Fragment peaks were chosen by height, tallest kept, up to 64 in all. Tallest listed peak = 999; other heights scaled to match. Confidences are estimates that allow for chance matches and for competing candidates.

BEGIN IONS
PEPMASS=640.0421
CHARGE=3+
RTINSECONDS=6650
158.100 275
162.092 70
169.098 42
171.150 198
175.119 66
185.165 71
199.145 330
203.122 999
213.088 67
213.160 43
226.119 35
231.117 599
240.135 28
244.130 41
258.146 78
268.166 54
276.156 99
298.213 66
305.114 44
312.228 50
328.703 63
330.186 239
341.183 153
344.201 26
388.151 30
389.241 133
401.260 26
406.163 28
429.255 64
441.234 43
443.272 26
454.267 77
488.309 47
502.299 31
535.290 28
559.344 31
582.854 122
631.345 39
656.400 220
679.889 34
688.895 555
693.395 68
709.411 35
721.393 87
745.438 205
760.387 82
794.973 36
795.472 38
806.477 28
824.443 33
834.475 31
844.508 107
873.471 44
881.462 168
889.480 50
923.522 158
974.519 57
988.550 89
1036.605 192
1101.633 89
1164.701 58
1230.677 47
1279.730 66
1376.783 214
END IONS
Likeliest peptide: MVVVLPDKID[Dehydrated]GLPAVLEK (highly likely, 85%)
Chemical formula: C89H152N20O24S; Theoretical neutral mass: 1917.1009 Da; Bond coverage: 13 of 17; Measured neutral mass: 1917.104 Da; Order not fixed by the main ion series: M1-V2, D10-L12, E17-K18
Fragment annotation: y2+ (276.156) | y3+ (389.241) | y4+ (488.309) | y5+ (559.344) | y6+ (656.400) | y6++ (328.703) | y9+ (923.522) | y10+ (1036.605) | y11+ (1164.701) | y11++ (582.854) | y12+ (1279.730) | y13+ (1376.783) | y13++ (688.895) | y14++ (745.438) | y15++ (794.973) | y16++ (844.508) | b2+ (231.117) | b3+ (330.186) | b4+ (429.255) | y2-H2O+ (258.146) | y13-H2O++ (679.889) | a2+ (203.122) | a4+ (401.260) | internal PA (169.098) | internal VV-CO (171.150) | internal VL-CO (185.165) | internal VV (199.145) | internal PD (213.088) | internal VL (213.160) | internal DK (244.130) | internal GLP (268.166) | internal VVV (298.213) | internal VVL (312.228) | internal PDK (341.183) | internal LPDK (454.267) | y15++ iso1 (795.472)

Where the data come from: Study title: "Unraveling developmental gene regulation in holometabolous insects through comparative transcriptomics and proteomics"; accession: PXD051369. Sample source (organism): Bombyx mori. Experimental condition: material: whole animal; time: pupa, day 3 post-pupation; stage: pupa. The proteins had been digested by trypsin. Instrument and fragmentation method: Orbitrap Exploris 480, HCD.